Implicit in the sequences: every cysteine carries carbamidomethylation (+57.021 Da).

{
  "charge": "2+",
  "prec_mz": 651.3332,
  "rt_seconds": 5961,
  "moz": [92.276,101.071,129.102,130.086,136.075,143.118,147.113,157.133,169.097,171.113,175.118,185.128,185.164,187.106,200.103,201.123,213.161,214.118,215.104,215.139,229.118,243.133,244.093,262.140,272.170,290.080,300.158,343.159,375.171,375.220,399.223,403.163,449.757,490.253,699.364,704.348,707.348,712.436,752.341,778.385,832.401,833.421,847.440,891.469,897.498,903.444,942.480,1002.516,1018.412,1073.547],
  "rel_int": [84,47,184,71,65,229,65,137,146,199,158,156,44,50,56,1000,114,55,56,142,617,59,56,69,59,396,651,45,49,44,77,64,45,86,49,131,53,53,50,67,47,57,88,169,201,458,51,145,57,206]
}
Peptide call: DIAVAQDVDLDK (very strong)
Chemical formula: C55H92N14O22
Monoisotopic mass: 1300.6511 Da
Error: +0.6 ppm
Matched intensity: 67%
Cleavages seen: 9 of 11
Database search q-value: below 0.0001
From protein: Elongation factor G, mitochondrial (THAPSDRAFT_25629, B8CET1)
Location: 64-75
Measured neutral mass: 1300.652 Da
Order not shown by the fragments: D1-I2, D7-V8
Fragment ions: 101.071 = immonium Q | 129.102 = y1-H2O | 130.086 = y1-NH3 | 143.118 = int. AV-CO | 147.113 = y1 | 157.133 = int. IA-CO | 171.113 = int. AV | 185.128 = int. IA | 187.106 = int. DV-CO | 200.103 = int. AQ | 201.123 = a2 | 215.104 = int. DV | 229.118 = b2 | 244.093 = int. QD | 262.140 = y2 | 300.158 = b3 | 343.159 = int. QDV | 375.220 = y3 | 399.223 = b4 | 490.253 = y4 | 704.348 = y6 | 832.401 = y7 | 903.444 = y8 | 1002.516 = y9 | 1073.547 = y10

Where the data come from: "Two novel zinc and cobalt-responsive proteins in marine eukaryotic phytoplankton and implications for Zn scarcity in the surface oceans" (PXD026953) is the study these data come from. Sample details: organism: Thalassiosira pseudonana; strain: CCMP1335; material: whole cells; treatment: zinc added (no cobalt); time: log phase; medium: EDTA-buffered trace metal seawater medium. Proteins were proteolysed with trypsin. Instrument used: Q Exactive.